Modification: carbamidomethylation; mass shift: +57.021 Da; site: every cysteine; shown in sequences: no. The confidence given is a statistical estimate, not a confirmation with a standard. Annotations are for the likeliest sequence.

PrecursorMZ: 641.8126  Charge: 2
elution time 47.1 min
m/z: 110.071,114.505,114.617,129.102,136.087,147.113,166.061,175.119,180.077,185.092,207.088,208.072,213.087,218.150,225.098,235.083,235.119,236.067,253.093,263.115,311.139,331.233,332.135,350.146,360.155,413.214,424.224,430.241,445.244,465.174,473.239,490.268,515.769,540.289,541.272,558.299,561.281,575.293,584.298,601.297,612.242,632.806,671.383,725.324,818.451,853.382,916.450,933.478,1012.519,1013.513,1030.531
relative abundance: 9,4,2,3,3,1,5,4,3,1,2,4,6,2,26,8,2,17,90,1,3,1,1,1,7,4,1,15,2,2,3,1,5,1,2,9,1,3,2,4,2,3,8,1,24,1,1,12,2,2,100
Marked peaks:
175.119 y1 +R
430.241 y4 +PAS
558.299 y5 +Q
671.383 y6 +I
818.451 y7 +F
933.478 y8 +D
1030.531 y9 +P
515.769 y9(2+)
584.298 y10(2+) +H
253.093 b2 +DH
350.146 b3 +P
465.174 b4 +D
612.242 b5 +F
725.324 b6 +I
853.382 b7 +Q
413.214 y4-17
540.289 y5-18
541.272 y5-17
916.450 y8-17
1012.519 y9-18
1013.513 y9-17
575.293 y10-18(2+)
235.083 b2-18
332.135 b3-18
225.098 a2
632.806 p-18(2+)
185.092 internal PD-28
213.087 internal PD
235.119 internal HP
360.155 internal PDF
473.239 internal PDFI
601.297 internal PDFIQ
110.071 immonium H
Best match: DHPDFIQPASR (99%)
Modifications: none
Molecular formula: C56H83N17O18
Mass error: +0.3 ppm
Cleavages seen: 8 of 10
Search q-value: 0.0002
Measured neutral mass: 1281.611 Da

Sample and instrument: For digestion, trypsin was used. How were the spectra acquired? On Orbitrap Exploris 480, using HCD.